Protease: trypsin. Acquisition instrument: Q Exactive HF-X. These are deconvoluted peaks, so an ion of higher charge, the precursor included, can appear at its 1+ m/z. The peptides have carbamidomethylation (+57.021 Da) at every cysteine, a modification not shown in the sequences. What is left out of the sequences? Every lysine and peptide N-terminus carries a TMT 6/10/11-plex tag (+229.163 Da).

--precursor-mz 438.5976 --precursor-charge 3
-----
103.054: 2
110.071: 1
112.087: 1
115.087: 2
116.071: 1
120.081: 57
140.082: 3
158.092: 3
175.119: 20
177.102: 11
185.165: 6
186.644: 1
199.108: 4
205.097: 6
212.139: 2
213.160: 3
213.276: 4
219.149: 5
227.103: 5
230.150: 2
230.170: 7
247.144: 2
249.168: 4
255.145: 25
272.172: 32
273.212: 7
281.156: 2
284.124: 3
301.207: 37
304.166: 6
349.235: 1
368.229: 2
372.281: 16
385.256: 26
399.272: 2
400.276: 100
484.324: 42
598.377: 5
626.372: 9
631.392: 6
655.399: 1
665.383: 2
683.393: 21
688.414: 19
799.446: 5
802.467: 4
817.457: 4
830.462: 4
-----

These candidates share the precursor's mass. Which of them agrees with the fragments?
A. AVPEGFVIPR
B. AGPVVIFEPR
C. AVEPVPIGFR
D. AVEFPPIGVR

The answer is A, AVPEGFVIPR. Totals of matched b and y ions: 12 for A, 3 for B, 5 for C and 3 for D.

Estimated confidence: high
Peak labels: y(1) at 175.119, y(2) at 272.172, y(3) at 385.256, y(4) at 484.324, y(5) at 631.392, y(6) at 688.414, y(7) at 817.457, b(1) at 301.207, b(2) at 400.276, b(4) at 626.372, b(5) at 683.393, b(6) at 830.462, y(1)-NH3 at 158.092, y(2)-NH3 at 255.145, y(3)-NH3 at 368.229, y(7)-H2O at 799.446, b(5)-H2O at 665.383, a(1) at 273.212, a(2) at 372.281, a(4) at 598.377, a(5) at 655.399, a(6) at 802.467, int(GF-CO) at 177.102, int(VI-CO) at 185.165, int(PE-CO) at 199.108, int(GF) at 205.097, int(VI) at 213.160, int(FV-CO) at 219.149, int(PE) at 227.103, int(FV) at 247.144, int(PEG) at 284.124, int(GFV) at 304.166, immonium R-NH3 at 112.087, immonium F at 120.081, cleaved tag at 230.170